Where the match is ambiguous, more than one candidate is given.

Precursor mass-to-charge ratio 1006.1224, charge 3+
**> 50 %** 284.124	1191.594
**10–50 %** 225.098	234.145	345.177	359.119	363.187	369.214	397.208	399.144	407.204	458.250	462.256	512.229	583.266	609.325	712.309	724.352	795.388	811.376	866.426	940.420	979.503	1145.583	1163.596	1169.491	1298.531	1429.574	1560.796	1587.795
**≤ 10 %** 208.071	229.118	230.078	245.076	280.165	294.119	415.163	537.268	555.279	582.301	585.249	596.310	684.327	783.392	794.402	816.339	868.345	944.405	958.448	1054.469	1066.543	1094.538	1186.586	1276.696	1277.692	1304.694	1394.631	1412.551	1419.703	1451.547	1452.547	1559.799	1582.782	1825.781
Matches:
1) SHC(+71.04)IAEVENDEMPADLPS(+27.99)LAADFVESK | 40%
Neutral mass: 3015.345 Da
Peaks accounted for: 234.15 y2, 363.19 y3, 462.26 y4, 609.33 y5, 724.35 y6, 795.39 y7, 866.43 y8, 979.50 y9, 1094.54 y10, 1191.59 y11, 1419.70 y13, 1587.80 y15, 794.40 y15++, 225.10 b2, 399.14 b3, 512.23 b4, 583.27 b5, 712.31 b6, 811.38 b7, 940.42 b8, 1054.47 b9, 1169.49 b10, 585.25 b10++, 1298.53 b11, 1429.57 b12, 1825.78 b16, 345.18 y3-H2O, 1412.55 b12-NH3, 229.12 int. EV, 230.08 int. ND, 245.08 int. DE, 284.12 int. PAD, 359.12 int. END, 397.21 int. PADL, 415.16 int. MPAD

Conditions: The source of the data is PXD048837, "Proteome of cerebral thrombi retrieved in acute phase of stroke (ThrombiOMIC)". Source organism: Homo sapiens. The sample: material: cerebral thrombus; clinical group: acute ischemic stroke with large vessel occlusion; treatment: mechanical thrombectomy; extract: gel portion 130-40 kDa, in-gel tryptic digest. Digest: trypsin. Instrument and fragmentation method: Q Exactive, HCD.